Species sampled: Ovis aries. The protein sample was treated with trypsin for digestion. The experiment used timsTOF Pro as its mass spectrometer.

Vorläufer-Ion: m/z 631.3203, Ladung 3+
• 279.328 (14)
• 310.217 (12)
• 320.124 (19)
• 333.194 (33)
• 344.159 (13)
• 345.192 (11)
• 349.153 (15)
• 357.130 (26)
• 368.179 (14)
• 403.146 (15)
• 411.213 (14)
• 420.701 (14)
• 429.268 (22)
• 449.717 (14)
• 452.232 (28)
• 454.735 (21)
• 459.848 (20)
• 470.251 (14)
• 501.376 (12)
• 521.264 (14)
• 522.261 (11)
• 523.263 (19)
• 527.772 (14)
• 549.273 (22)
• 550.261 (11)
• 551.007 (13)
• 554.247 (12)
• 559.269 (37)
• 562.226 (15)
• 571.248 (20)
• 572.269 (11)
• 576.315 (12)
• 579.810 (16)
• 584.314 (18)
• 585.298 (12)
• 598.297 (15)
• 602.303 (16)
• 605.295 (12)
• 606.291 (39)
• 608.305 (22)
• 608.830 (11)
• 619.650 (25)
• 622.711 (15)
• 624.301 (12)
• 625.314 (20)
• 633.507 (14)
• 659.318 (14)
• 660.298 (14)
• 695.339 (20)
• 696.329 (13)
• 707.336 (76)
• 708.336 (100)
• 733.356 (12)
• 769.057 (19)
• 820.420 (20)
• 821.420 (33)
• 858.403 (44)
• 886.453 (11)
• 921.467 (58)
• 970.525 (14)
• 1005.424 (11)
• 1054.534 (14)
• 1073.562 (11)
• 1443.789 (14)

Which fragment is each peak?
- 333.194: y2
- 549.273: y4
- 606.291: y5
- 707.336: y6
- 820.420: y7
- 921.467: y8
- 608.305: b6
- 695.339: b7
- 858.403: b8
- 452.232: y8-H2O²⁺
- 420.701: b8-H2O²⁺
- 1054.534: b10-H2O
- 527.772: b10-H2O²⁺
- 584.314: b11-H2O²⁺
- 625.314: precursor-H2O³⁺
- 429.268: int LTLT

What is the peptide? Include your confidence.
{"SKYAASSYLTLTGSEWK": 0.99}